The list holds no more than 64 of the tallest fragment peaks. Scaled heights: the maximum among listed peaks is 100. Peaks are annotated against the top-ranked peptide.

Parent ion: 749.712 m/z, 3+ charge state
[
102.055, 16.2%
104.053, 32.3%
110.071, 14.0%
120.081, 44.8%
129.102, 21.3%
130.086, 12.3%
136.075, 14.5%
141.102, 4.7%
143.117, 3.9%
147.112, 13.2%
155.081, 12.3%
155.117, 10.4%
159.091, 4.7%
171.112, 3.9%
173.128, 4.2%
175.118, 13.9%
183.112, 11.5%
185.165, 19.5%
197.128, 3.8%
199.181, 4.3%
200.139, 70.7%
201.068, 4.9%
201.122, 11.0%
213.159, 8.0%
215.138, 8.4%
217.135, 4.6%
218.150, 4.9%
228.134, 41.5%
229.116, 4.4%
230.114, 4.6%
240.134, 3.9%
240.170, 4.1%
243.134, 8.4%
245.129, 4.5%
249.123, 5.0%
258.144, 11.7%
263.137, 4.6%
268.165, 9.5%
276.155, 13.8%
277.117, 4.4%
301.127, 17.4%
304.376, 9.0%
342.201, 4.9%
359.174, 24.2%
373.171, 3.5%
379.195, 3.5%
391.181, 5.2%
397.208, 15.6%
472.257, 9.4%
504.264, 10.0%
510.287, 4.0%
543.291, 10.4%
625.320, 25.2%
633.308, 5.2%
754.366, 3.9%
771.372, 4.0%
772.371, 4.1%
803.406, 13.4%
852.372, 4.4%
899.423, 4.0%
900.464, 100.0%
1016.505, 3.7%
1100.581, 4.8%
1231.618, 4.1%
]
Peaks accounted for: y1 (147.112); y2 (276.155); y3 (391.181); y4 (504.264); y5 (633.308); y7 (803.406); y8 (900.464); y10 (1100.581); y11 (1231.618); b2 (228.134); b3 (359.174); b4 (472.257); b5 (543.291); b10 (1016.505); y1-H2O (129.102); y1-NH3 (130.086); y2-H2O (258.144); y3-H2O (373.171); b8-NH3 (771.372); b9-H2O (899.423); a2 (200.139); int GI-CO (143.117); int PG (155.081); int GI (171.112); int SL-CO (173.128); int SL-H2O (183.112); int SL (201.122); int IE-CO (215.138); int IM-CO (217.135); int EV (229.116); int ATG (230.114); int IE (243.134); int IM (245.129); int LPG (268.165); int PGIE (397.208); int PGIEL (510.287); int PGIELD (625.320); imm E (102.055); imm M (104.053)
Call: NIMLATGSEVMSLPGIELDEK
Est. probability: 0.99
Other possibilities: n/a
Modifications: none
Explained intensity: 72%
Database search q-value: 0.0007
Neutral mass: 2246.114 Da

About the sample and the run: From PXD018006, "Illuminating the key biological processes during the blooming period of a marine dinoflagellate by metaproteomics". Species of origin: Prorocentrum donghaiense. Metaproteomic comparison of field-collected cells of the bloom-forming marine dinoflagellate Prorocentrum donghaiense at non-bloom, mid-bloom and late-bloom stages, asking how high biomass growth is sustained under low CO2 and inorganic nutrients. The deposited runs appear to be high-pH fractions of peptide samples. Conditions of this sample: material: cells (field phytoplankton); setting: coastal sea, dinoflagellate bloom area; extract: tryptic peptides, high-pH reversed-phase fraction. Enzymatic digestion was performed using trypsin. Instrument and fragmentation method: Q Exactive HF, HCD.